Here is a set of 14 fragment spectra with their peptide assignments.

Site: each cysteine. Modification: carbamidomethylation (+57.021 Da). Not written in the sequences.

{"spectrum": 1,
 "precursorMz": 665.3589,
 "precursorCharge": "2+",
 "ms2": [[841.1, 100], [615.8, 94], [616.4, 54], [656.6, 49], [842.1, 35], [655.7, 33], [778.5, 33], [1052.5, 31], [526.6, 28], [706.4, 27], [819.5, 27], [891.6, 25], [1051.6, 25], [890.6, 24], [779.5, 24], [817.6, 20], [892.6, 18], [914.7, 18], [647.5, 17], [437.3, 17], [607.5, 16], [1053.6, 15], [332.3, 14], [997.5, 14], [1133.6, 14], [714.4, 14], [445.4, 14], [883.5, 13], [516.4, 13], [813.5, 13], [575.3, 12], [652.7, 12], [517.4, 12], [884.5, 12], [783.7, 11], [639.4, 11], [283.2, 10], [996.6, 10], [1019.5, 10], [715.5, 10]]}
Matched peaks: 283.2 -> a3 | 575.3 -> y5 | 615.8 -> y11^2+ | 656.6 -> prec-H2O^2+ | 706.4 -> y6 | 819.5 -> y7 | 890.6 -> y8 | 1019.5 -> y9 | 1133.6 -> y10
Assignment: VPNEALMSLVEK
Estimated probability: 99%

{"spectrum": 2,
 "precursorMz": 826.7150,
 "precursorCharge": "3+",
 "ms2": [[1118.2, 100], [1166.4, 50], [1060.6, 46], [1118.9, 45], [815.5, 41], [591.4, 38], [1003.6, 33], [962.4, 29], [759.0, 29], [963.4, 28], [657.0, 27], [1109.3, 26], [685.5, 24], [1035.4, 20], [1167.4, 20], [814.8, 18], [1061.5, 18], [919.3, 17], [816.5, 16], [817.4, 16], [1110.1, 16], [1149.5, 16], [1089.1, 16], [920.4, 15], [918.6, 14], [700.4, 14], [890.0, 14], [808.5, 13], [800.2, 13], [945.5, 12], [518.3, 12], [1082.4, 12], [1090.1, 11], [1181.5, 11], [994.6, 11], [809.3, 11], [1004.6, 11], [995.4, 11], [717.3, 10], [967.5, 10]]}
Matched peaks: 591.4 -> b10^2+ | 657.0 -> b11^2+ | 685.5 -> b12^2+ | 700.4 -> y6 | 759.0 -> b13^2+ | 815.5 -> y7 | 816.5 -> y7 iso1 | 890.0 -> b15^2+ | 919.3 -> b8 | 962.4 -> y8 | 1003.6 -> b17^2+ | 1060.6 -> b18^2+ | 1082.4 -> b9 | 1109.3 -> y9 | 1110.1 -> y9 iso1 | 1118.2 -> b19^2+ | 1166.4 -> y10 or b20^2+ | 1181.5 -> b10
Assignment: SSMKQDEIYVMGFFDNLNDPK
Estimated probability: 99%

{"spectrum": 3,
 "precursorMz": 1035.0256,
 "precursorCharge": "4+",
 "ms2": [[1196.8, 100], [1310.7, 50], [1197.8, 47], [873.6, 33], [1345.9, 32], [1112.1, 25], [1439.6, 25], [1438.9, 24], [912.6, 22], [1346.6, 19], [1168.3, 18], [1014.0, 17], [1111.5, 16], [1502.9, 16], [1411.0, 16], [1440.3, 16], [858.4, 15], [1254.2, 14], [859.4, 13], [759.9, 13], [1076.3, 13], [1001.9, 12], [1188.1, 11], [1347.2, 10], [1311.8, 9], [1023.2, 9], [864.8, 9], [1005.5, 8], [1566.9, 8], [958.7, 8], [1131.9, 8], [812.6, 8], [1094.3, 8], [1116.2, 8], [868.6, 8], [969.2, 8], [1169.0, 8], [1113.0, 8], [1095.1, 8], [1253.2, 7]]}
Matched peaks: 759.9 -> b14^2+ | 812.6 -> y15^2+ | 858.4 -> b7 | 873.6 -> b16^2+ | 912.6 -> y17^2+ | 958.7 -> b18^2+ | 969.2 -> y18^2+ | 1005.5 -> b8 | 1076.3 -> y20^2+ | 1111.5 -> y21^2+ | 1131.9 -> y33^3+ | 1168.3 -> y22^2+ | 1196.8 -> y23^2+ | 1253.2 -> y24^2+ | 1310.7 -> y25^2+ | 1345.9 -> y26^2+ | 1438.9 -> y28^2+ | 1502.9 -> y30^2+ | 1566.9 -> y31^2+
Assignment: LRDNVFLFQGAGEANLGIATLLSLAMQEEGATKEEADSK
Estimated probability: 90%

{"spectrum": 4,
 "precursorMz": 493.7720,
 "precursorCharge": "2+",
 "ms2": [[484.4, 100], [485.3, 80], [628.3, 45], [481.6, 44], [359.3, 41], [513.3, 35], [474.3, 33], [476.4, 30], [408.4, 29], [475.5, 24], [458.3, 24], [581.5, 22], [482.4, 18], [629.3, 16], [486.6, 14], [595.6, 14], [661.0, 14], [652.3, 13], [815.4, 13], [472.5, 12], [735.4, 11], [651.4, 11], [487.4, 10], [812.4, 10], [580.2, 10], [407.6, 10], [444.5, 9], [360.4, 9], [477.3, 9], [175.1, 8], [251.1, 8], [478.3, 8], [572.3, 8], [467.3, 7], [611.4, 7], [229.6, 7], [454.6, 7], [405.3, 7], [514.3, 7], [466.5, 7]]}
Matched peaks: 175.1 -> y1 | 359.3 -> y3 or y6^2+ | 474.3 -> y4 | 484.4 -> prec-H2O^2+ | 513.3 -> b4 | 514.3 -> b4 iso1 | 572.3 -> y5-NH3 | 611.4 -> b5-NH3 | 628.3 -> b5 | 629.3 -> b5 iso1 | 812.4 -> b7
Assignment: RLQDDIAR
Estimated probability: 90%

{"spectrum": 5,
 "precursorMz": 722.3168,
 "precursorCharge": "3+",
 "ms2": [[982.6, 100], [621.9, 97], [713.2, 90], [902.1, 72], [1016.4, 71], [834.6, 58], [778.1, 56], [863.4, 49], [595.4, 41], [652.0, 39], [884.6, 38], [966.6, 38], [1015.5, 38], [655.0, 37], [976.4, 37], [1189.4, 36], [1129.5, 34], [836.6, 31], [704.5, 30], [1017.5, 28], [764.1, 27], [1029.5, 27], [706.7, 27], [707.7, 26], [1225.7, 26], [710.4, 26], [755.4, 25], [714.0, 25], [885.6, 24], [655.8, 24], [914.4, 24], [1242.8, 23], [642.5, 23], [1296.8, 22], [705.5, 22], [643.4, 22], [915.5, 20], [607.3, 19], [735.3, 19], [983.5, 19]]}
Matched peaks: 595.4 -> y10^2+ | 607.3 -> b5 | 652.0 -> y11^2+ | 655.0 -> b11^2+ | 735.3 -> b6 | 764.1 -> b13^2+ | 863.4 -> b7 | 902.1 -> b15^2+ | 914.4 -> y8 | 966.6 -> b16^2+ | 976.4 -> b8 | 1029.5 -> y9 | 1189.4 -> y10
Assignment: LCDFAQQICDGMSYLESK
Estimated probability: 90%

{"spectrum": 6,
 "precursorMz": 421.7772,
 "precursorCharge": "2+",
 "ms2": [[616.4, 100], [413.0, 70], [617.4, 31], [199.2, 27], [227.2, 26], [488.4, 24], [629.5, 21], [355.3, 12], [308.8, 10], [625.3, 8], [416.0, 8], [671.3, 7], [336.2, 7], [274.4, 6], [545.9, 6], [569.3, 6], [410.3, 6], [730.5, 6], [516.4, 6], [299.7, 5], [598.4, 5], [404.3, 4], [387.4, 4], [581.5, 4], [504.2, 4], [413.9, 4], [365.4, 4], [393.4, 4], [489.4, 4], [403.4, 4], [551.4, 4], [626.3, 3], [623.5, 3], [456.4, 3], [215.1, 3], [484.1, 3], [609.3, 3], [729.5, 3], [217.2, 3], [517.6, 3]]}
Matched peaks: 199.2 -> a2 | 227.2 -> b2 | 274.4 -> y2 | 308.8 -> y5^2+ | 355.3 -> b3 | 387.4 -> y3 | 413.0 -> prec-H2O^2+ | 456.4 -> b4 | 488.4 -> y4 | 489.4 -> y4 iso1 | 551.4 -> b5-H2O | 569.3 -> b5 | 598.4 -> y5-H2O | 616.4 -> y5 | 617.4 -> y5 iso1 | 729.5 -> y6
Assignment: IIQTLVR
Estimated probability: 99%

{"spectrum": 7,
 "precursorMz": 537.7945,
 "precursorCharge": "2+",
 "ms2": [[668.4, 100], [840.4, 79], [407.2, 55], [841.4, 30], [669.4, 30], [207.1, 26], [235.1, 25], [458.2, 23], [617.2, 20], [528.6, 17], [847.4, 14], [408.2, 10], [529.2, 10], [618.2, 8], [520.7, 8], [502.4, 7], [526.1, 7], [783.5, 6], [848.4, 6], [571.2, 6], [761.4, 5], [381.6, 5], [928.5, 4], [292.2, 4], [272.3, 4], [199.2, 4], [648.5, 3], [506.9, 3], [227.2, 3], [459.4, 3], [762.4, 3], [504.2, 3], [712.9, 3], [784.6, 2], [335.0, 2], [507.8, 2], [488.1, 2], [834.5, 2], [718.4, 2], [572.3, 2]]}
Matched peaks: 207.1 -> a2 | 235.1 -> b2 | 292.2 -> b3 | 407.2 -> b4 | 408.2 -> b4 iso1 | 458.2 -> y4 | 459.4 -> y4 iso1 | 502.4 -> y9^2+ | 504.2 -> b5 | 528.6 -> prec-H2O^2+ | 617.2 -> b6 | 618.2 -> b6 iso1 | 668.4 -> y6 | 669.4 -> y6 iso1 | 783.5 -> y7 | 784.6 -> y7 iso1 | 840.4 -> y8 | 841.4 -> y8 iso1 | 928.5 -> b9
Assignment: AYGDPIPTIK
Estimated probability: 99%

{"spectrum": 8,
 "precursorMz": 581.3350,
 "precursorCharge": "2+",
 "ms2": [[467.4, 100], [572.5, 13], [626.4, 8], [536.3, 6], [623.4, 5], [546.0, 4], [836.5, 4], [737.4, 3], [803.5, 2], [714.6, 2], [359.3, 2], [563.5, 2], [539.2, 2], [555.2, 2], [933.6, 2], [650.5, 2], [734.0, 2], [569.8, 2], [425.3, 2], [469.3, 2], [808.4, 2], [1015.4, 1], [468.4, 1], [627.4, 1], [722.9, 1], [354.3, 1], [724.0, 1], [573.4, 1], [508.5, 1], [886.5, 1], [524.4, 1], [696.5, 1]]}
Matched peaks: 359.3 -> y3 | 467.4 -> y9^2+ | 536.3 -> b5 | 572.5 -> prec-H2O^2+ | 626.4 -> y6 | 627.4 -> y6 iso1 | 803.5 -> b8 | 836.5 -> y8 | 933.6 -> y9
Assignment: DLPPLPGIPSR
Estimated probability: 90%

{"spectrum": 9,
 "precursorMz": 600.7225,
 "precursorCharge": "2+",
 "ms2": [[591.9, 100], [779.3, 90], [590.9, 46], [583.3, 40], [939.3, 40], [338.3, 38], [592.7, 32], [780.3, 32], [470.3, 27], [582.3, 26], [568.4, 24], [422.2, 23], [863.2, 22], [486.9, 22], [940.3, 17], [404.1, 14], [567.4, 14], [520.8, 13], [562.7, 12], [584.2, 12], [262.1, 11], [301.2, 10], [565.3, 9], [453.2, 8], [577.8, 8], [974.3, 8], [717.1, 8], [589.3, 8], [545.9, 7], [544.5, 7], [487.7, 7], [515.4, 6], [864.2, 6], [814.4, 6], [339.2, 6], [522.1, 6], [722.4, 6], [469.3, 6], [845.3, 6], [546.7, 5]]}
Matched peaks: 262.1 -> b2 | 338.3 -> y2 | 404.1 -> b3-H2O | 422.2 -> b3 | 453.2 -> y3 | 470.3 -> y7^2+ | 520.8 -> y8^2+ | 568.4 -> y4 | 591.9 -> prec-H2O^2+ | 779.3 -> y6 | 780.3 -> y6 iso1 | 845.3 -> b7-H2O | 863.2 -> b7 | 864.2 -> b7 iso1 | 939.3 -> y7 | 940.3 -> y7 iso1
Assignment: CTCPNDDYR
Estimated probability: 99%

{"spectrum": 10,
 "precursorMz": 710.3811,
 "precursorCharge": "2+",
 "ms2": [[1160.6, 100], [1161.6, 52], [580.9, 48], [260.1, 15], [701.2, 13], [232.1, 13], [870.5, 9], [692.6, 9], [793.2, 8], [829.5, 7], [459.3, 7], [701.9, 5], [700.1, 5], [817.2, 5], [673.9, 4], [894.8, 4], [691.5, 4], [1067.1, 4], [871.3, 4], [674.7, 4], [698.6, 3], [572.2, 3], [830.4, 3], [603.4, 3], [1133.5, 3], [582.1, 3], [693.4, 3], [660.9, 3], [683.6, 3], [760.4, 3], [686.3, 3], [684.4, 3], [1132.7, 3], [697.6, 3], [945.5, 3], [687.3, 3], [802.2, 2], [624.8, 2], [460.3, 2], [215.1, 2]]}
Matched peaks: 232.1 -> a2 | 260.1 -> b2 | 580.9 -> y10^2+ | 603.4 -> y5 | 686.3 -> b6-H2O | 701.2 -> prec-H2O^2+ | 829.5 -> y7 | 830.4 -> y7 iso1 | 1160.6 -> y10 | 1161.6 -> y10 iso1
Assignment: CVPSFLIDVLEK
Estimated probability: 90%

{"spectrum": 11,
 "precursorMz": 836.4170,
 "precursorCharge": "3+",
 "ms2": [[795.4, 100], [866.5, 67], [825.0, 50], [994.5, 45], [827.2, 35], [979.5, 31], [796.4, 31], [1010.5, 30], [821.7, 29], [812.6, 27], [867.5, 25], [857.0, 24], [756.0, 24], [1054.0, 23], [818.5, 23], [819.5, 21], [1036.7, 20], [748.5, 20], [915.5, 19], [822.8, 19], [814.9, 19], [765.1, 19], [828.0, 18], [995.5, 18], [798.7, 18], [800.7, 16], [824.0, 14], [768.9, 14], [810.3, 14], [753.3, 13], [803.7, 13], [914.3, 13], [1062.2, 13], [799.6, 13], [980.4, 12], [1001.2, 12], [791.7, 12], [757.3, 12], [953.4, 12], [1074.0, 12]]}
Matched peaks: 753.3 -> b7 | 765.1 -> y13^2+ | 795.4 -> y6 | 796.4 -> y6 iso1 | 821.7 -> y14^2+ or b15^2+ | 857.0 -> b16^2+ | 866.5 -> y7 | 867.5 -> y7 iso1 | 979.5 -> b9 | 980.4 -> b9 iso1 | 994.5 -> y8 | 995.5 -> y8 iso1
Assignment: IGHNSEDLITVNGYQAPNFYVR
Estimated probability: 90%

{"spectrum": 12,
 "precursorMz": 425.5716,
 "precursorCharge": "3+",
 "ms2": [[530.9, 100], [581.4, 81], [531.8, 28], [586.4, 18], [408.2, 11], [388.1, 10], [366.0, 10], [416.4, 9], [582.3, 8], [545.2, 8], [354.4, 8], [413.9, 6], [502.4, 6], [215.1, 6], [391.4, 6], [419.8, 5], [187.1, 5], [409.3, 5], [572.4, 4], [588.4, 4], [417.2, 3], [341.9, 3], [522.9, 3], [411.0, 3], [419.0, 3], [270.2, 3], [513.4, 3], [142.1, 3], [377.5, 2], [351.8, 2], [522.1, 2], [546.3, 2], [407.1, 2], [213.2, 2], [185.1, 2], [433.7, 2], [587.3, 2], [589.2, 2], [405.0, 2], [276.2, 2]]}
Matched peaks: 187.1 -> a2 | 215.1 -> b2 | 341.9 -> y5^2+ | 366.0 -> b7^2+ | 388.1 -> y10^3+ | 416.4 -> y3 | 502.4 -> y8^2+ | 530.9 -> y9^2+ | 545.2 -> y4 | 546.3 -> y4 iso1 | 581.4 -> y10^2+
Assignment: ITGHLAHELQR
Estimated probability: 99%

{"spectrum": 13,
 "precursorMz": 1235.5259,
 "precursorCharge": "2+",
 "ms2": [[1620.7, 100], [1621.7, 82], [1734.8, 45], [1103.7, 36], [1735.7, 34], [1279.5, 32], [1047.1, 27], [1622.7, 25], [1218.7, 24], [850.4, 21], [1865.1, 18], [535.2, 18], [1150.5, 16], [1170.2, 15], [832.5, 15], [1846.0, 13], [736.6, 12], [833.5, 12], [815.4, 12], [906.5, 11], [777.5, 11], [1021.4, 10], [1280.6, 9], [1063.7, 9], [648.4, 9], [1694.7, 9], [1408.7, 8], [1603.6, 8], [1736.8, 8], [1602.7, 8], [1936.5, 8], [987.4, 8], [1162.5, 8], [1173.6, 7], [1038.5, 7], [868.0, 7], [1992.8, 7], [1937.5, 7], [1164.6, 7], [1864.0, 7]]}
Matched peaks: 535.2 -> y4 | 648.4 -> y5 | 736.6 -> b6 | 777.5 -> y6 | 832.5 -> b7-H2O | 850.4 -> b7 | 868.0 -> y14^2+ | 906.5 -> y7 | 987.4 -> y16-H2O^2+ | 1021.4 -> y8 | 1047.1 -> y17^2+ | 1103.7 -> y18^2+ | 1150.5 -> y9 | 1173.6 -> b10-H2O | 1279.5 -> y10 | 1280.6 -> y10 iso1 | 1408.7 -> y11 | 1602.7 -> y13-H2O | 1603.6 -> y13-H2O iso1 | 1620.7 -> y13 | 1621.7 -> y13 iso1 | 1734.8 -> y14 | 1735.7 -> y14 iso1 | 1864.0 -> y15
Assignment: TYLTQENPDEEEDEEIEQMK
Estimated probability: 99%

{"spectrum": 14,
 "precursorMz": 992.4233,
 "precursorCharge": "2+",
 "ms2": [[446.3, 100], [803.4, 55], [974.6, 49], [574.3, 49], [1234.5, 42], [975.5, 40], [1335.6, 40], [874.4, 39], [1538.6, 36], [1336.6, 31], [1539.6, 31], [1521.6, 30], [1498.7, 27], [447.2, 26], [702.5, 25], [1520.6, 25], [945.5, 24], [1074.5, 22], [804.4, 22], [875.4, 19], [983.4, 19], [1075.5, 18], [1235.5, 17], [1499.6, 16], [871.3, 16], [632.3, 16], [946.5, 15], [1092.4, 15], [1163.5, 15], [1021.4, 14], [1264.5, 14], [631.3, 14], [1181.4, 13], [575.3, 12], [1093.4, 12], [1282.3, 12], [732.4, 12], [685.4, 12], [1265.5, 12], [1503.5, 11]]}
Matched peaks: 446.3 -> y4 | 447.2 -> y4 iso1 | 574.3 -> y6 | 575.3 -> y6 iso1 | 631.3 -> b6-H2O | 632.3 -> b6-NH3 | 685.4 -> y7-NH3 | 702.5 -> y7 | 732.4 -> b7-H2O | 803.4 -> y8 | 804.4 -> y8 iso1 | 874.4 -> y9 | 875.4 -> y9 iso1 | 945.5 -> y10 | 946.5 -> y10 iso1 | 983.4 -> prec-H2O^2+ | 1021.4 -> b9-H2O | 1074.5 -> y11 | 1075.5 -> y11 iso1 | 1092.4 -> b10-H2O | 1163.5 -> b11-H2O | 1181.4 -> b11 | 1234.5 -> y12 | 1235.5 -> y12 iso1 | 1264.5 -> b12-H2O | 1335.6 -> y13 | 1336.6 -> y13 iso1 | 1498.7 -> y14 | 1499.6 -> y14 iso1 | 1520.6 -> b15-H2O | 1521.6 -> b15-NH3 | 1538.6 -> b15 | 1539.6 -> b15 iso1
Assignment: ENGGQYTCEAATQGAPSDK
Estimated probability: 99%

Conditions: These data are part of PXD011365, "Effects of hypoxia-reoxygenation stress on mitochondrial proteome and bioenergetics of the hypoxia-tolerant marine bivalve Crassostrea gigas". The sample was sourced from Magallana gigas. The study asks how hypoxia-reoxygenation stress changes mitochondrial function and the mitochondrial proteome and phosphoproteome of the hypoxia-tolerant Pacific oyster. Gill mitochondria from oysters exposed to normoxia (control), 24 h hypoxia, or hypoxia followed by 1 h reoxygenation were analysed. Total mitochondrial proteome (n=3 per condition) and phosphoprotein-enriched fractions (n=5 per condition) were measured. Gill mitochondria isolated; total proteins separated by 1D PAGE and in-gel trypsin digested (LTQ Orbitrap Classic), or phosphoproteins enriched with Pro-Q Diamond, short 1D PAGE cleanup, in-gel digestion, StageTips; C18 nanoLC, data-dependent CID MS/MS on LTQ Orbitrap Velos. Proteolysis: trypsin. MS2 resolution: low (0.5 m/z tolerance).